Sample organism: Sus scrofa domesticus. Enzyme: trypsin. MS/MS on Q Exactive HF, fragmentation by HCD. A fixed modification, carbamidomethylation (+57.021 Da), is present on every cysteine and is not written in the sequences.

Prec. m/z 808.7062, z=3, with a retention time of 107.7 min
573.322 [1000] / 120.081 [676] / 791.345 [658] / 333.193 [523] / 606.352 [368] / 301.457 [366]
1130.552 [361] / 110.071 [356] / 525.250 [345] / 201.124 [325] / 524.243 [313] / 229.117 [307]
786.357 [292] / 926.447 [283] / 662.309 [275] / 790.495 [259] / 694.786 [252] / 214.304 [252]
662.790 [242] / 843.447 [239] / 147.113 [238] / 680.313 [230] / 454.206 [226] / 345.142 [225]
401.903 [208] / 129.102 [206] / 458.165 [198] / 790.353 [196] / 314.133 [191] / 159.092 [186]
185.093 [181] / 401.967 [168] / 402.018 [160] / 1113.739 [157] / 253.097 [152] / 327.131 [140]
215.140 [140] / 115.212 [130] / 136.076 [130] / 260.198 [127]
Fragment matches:
147.113 → y1
260.198 → y2
573.322 → y5
843.447 → y8
229.117 → b2
786.357 → b7
791.345 → b13(2+)
129.102 → y1-18
201.124 → a2
314.133 → internal-PSE
120.081 → imm F
Hits: {"DLAQKDDMIFEDCGNVPSELK": "probable"}
Theoretical neutral mass: 2423.0985 Da
Mass error: -0.7 ppm
Matched intensity: 38%
Bond coverage: 6 of 20
Measured neutral mass: 2423.097 Da
Order not fixed by the main ion series: D1-L2, A3-D7, M8-C13, G14-V16, P17-E19